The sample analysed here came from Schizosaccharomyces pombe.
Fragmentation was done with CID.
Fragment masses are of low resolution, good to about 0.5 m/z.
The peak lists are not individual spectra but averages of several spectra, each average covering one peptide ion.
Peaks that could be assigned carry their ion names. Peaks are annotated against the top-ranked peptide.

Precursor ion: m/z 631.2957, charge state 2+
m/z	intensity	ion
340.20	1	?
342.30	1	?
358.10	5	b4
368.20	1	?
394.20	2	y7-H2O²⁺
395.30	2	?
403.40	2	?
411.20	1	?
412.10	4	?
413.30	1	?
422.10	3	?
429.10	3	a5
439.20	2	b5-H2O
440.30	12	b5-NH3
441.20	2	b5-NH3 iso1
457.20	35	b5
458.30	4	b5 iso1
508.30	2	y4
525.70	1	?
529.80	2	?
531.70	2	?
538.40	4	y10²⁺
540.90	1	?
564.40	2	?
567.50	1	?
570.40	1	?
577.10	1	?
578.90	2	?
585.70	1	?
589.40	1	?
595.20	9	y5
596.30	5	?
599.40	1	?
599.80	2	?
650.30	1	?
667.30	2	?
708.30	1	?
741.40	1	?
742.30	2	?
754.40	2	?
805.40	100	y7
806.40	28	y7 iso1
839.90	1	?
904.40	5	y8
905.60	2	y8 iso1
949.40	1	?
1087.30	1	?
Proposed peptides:
* DAGNVPISDM(ox)AR, probability 99%
PTMs: oxidation on M10
Explained intensity: 81%
Bond coverage: 5 of 11
Source protein: Bifunctional purine biosynthetic protein ADE1 (ade1, P20772)
Location: 719-730
Protein's organism: Schizosaccharomyces pombe
Order not fixed by the main ion series: D1-A2, G3-N4, P6-I7, D9-R12